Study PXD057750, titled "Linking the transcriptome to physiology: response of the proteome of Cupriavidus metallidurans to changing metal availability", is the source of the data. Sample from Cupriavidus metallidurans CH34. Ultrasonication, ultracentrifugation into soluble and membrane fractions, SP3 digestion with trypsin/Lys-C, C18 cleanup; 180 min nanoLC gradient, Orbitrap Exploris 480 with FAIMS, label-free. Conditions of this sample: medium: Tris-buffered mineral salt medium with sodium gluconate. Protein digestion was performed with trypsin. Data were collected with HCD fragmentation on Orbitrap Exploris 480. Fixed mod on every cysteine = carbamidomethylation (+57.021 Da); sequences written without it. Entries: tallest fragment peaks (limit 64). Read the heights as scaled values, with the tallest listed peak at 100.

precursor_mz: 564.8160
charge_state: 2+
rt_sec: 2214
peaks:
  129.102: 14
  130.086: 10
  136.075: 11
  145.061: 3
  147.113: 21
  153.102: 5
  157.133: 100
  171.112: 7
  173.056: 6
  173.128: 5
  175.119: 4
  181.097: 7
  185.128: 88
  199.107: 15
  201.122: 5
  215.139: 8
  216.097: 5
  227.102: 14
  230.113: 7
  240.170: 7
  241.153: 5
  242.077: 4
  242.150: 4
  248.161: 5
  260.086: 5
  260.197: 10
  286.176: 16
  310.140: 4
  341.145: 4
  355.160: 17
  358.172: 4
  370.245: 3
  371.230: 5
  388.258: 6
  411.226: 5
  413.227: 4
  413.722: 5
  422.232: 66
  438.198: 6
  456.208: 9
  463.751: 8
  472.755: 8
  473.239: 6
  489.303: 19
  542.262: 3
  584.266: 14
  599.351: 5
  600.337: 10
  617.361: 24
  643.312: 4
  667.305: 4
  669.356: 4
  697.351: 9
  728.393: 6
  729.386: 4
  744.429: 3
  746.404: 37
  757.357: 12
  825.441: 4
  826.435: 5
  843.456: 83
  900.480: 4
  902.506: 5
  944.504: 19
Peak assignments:
147.113	y1 +K
260.197	y2 +L
388.258	y3 +Q
489.303	y4 +T
617.361	y5 +Q
746.404	y6 +E
843.456	y7 +P
422.232	y7++
944.504	y8 +T
472.755	y8++
185.128	b2 +AL
286.176	b3 +T
129.102	y1-H2O
130.086	y1-NH3
370.245	y3-H2O
371.230	y3-NH3
599.351	y5-H2O
600.337	y5-NH3
728.393	y6-H2O
825.441	y7-H2O
826.435	y7-NH3
413.227	y7-H2O++
413.722	y7-NH3++
463.751	y8-H2O++
157.133	a2
171.112	int TP-CO
181.097	int TP-H2O
199.107	int TP
215.139	int LT
227.102	int PE
230.113	int QT
242.150	int QL
355.160	int PEQ
358.172	int QTQ
456.208	int TPEQ
584.266	int PEQTQ
697.351	int PEQTQL
Rank 1: ALTPEQTQLK (prob. 99%)
Modifications: none
Molecular formula: C49H85N13O17
Error: -1.1 ppm
Bond coverage: 8 of 9
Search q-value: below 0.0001
From protein: DNA topoisomerase 4 subunit A (parC, Q1LKD0)
Organism: Cupriavidus metallidurans
Measured neutral mass: 1127.617 Da
Likely co-fragmented peptide: DGSINTMYTK, 2+, precursor 565.26. Ions: b2 173.056, y2 248.161, b3 260.086, y3 411.226, y4 542.262, y5 643.312, y6 757.357